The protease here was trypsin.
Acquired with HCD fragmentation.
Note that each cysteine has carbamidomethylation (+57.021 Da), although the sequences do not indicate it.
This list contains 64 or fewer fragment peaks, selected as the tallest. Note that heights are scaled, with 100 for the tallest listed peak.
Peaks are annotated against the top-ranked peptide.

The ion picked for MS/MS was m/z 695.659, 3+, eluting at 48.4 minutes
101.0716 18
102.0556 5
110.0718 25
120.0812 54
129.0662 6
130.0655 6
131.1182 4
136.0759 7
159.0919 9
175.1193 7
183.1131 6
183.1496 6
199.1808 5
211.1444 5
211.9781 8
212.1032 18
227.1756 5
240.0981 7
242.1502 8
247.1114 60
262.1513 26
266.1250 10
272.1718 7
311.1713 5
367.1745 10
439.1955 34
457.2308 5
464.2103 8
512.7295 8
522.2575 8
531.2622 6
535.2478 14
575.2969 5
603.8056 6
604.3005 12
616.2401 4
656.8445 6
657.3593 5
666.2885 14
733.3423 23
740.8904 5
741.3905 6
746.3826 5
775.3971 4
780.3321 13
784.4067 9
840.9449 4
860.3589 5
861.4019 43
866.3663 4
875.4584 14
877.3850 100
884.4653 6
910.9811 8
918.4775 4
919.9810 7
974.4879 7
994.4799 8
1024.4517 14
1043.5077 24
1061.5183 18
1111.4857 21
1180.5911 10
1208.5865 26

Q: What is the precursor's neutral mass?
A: 2083.955 Da, calculated as (m/z − 1.00728) × 3.

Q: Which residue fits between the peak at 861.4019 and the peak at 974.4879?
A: The observed gap, 113.0860, agrees with the residue mass of leucine or isoleucine (L/I), 113.0841.

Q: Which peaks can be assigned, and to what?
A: 877.3850 (y8), 120.0812 (imm(F)), 861.4019 (b6), 439.1955 (y8(2+)), 262.1513 (y2), 1208.5865 (b9), 1043.5077 (b8-H2O), 733.3423 (b5), 1111.4857 (y10), 101.0716 (imm(Q)), 212.1032 (int. PN), 1061.5183 (b8), 535.2478 (y5), 1024.4517 (y9), 666.2885 (y6), 780.3321 (y7), 604.3005 (b4), 1180.5911 (a9), 367.1745 (b5(2+)), 159.0919 (imm(W)), 512.7295 (y9(2+)), 242.1502 (int. QI), 522.2575 (b8-H2O(2+)), 464.2103 (y4), 175.1193 (y1), 974.4879 (b7), 531.2622 (b8(2+)), 457.2308 (b3), 860.3589 (y8-NH3), 102.0556 (imm(E)), 616.2401 (int. PNMASD)

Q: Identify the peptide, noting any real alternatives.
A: RWNFEQISFPNMASDSR
Conf.: near certain
Could also be: -

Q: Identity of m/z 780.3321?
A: That peak, m/z 780.3321, is y7: the last 7 residues (NMASDSR), charge 1+.